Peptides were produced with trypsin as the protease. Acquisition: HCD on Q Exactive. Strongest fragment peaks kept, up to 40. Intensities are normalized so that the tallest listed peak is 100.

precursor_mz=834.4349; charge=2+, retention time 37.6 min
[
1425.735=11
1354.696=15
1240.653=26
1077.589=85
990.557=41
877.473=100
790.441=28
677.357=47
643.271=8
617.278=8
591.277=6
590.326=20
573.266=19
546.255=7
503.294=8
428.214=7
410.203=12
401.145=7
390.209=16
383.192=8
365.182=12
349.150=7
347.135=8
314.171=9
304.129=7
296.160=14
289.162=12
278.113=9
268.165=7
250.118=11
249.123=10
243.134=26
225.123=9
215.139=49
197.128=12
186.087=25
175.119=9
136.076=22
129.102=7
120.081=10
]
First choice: ELANYSISLSSLTGGR
Match probability: 50%
Not ruled out: ELANYSISLSSITGGR (50%)
The sequence fits with Ile and with Leu.
Identified fragments, assuming the first:
175.119 → y(1) +R
289.162 → y(3) +GG
390.209 → y(4) +T
503.294 → y(5) +L
590.326 → y(6) +S
677.357 → y(7) +S
790.441 → y(8) +L
877.473 → y(9) +S
990.557 → y(10) +I
1077.589 → y(11) +S
1240.653 → y(12) +Y
1354.696 → y(13) +N
1425.735 → y(14) +A
243.134 → b(2) +EL
314.171 → b(3) +A
428.214 → b(4) +N
591.277 → b(5) +Y
225.123 → b(2)-H2O
296.160 → b(3)-H2O
410.203 → b(4)-H2O
573.266 → b(5)-H2O
215.139 → a(2)
186.087 → internal AN
250.118 → internal NY-CO
278.113 → internal NY
349.150 → internal ANY
136.076 → imm. Y